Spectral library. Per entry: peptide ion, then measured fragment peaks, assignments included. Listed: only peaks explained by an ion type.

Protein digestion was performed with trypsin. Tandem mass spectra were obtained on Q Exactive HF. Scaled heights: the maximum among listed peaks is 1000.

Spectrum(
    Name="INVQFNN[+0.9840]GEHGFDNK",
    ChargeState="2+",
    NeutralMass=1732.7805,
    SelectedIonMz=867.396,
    mz=np.array([120.080,129.102,147.112,200.139,211.107,228.134,261.155,327.202,342.177,580.275,695.779,717.332,753.829,903.389,1000.408,1001.401,1018.422,1115.438,1132.460,1261.510,1262.494,1279.524,1390.557,1407.586]),
    intensity=np.array([82,210,126,104,109,1000,277,276,90,212,108,189,48,361,43,54,254,117,262,42,109,323,170,39]),
    assignment=["immonium F","y1-H2O+","y1+","a2+","b2-NH3+","b2+","y2+","b3+","int(NVQ)","y5+","y12-NH3++","y6+","y13++","y8+","y9-H2O+","y9-NH3+","y9+","y10-NH3+","y10+","y11-H2O+","y11-NH3+","y11+","y12-NH3+","y12+"]
)
Posterior probability: 0.99